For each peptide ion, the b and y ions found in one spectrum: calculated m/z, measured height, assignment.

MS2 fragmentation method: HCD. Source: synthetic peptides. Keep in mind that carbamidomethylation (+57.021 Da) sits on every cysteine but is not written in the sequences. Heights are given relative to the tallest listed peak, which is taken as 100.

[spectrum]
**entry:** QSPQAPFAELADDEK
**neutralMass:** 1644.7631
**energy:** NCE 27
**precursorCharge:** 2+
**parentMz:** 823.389
mass/charge	abundance	Ion
147.113	2	y1
216.098	9	b2
276.155	6	y2
313.151	5	b3
391.182	4	y3
441.209	3	b4
506.209	4	y4
512.246	9	b5
567.769	7	y10^2
577.246	7	y5
603.288	4	y11^2
690.330	7	y6
715.844	100	y13^2
759.360	4	y14^2
819.373	5	y7
890.410	6	y8
1037.479	3	y9
1134.531	66	y10
1205.568	16	y11
1333.627	2	y12
1430.680	13	y13

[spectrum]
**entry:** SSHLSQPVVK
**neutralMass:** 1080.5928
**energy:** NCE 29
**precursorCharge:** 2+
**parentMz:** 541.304
mass/charge	abundance	Ion
147.113	25	y1
175.071	2	b2
246.181	23	y2
312.130	47	b3
320.656	2	b6^2
369.182	14	b7^2
418.717	5	b8^2
425.214	21	b4
442.302	26	y4
454.272	100	y8^2
497.788	16	y9^2
512.246	7	b5
570.361	4	y5
640.305	25	b6
657.393	60	y6
737.358	4	b7
770.477	53	y7
836.426	14	b8
907.536	5	y8
935.495	7	b9

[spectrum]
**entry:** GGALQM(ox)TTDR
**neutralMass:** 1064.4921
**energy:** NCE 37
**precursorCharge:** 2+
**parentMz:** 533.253
mass/charge	abundance	Ion
115.050	9	b2
175.119	62	y1
186.087	99	b3
290.146	16	y2
299.171	21	b4
384.171	12	y6^2
391.194	46	y3
427.230	3	b5
440.713	6	y7^2
476.232	3	y8^2
492.241	79	y4
639.277	100	y5
767.335	85	y6
880.419	19	y7

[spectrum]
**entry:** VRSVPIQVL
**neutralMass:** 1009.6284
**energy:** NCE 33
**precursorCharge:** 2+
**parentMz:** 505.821
mass/charge	abundance	Ion
132.102	13	y1
221.642	2	b4^2
231.170	34	y2
256.177	5	b2
270.169	43	b5^2
326.711	3	b6^2
343.209	3	b3
359.229	2	y3
390.740	10	b7^2
440.274	3	b8^2
442.277	41	b4
539.330	3	b5
652.414	63	b6
780.473	100	b7
879.541	8	b8

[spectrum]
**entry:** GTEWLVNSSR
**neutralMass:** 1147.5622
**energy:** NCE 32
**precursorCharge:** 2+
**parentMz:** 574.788
mass/charge	abundance	Ion
159.076	10	b2
175.119	9	y1
262.151	5	y2
288.119	9	b3
349.183	9	y3
431.233	2	y7^2
463.226	51	y4
474.198	10	b4
562.294	100	y5
587.282	5	b5
675.378	84	y6
686.351	2	b6
861.458	58	y7
990.500	15	y8

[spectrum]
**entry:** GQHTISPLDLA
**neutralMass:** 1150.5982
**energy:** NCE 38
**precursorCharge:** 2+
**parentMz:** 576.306
mass/charge	abundance	Ion
203.139	44	y2
323.146	58	b3
361.185	57	b7^2
424.194	100	b4
475.241	9	b9^2
537.278	40	b5
624.310	98	b6
834.447	13	b8
949.474	32	b9